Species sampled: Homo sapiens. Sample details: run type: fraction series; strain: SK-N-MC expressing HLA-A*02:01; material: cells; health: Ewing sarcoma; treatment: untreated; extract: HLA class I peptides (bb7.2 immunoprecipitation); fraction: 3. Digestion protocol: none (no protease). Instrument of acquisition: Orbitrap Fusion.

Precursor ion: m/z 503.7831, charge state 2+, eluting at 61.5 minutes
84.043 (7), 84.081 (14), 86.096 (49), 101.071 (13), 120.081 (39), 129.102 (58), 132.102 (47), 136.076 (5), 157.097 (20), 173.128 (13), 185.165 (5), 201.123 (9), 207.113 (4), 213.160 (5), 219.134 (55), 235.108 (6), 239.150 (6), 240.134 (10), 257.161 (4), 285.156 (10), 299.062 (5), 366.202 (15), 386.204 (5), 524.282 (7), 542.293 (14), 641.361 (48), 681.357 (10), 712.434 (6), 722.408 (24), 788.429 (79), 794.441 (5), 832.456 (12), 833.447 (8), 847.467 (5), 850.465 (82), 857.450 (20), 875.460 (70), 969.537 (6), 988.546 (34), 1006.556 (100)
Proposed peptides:
- GVQKEVFSL	secure, 99%
Monoisotopic mass: 1005.5495 Da | Error: +2.1 ppm | Share of listed intensity explained: 88% | Bonds covered: 6 of 8 | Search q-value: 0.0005 | Protein: WD repeat and HMG-box DNA-binding protein 1 (WDHD1, O75717) | Residues the ladder does not order: G1-V2, K4-E5
Marked peaks:
84.043: imm(E-H2O)
84.081: imm(K-NH3)
86.096: imm(L/I)
101.071: imm(Q)
120.081: imm(F)
129.102: a2
132.102: y1
157.097: b2
201.123: y2-H2O
207.113: FS-CO internal
219.134: y2
235.108: FS internal
257.161: a3
285.156: b3
366.202: y3
386.204: b7-NH3(2+)
524.282: b5-H2O
542.293: b5
641.361: b6
722.408: y6
788.429: b7
832.456: y7-H2O
833.447: y7-NH3
847.467: a8
850.465: y7
857.450: b8-H2O
875.460: b8
1006.556: prec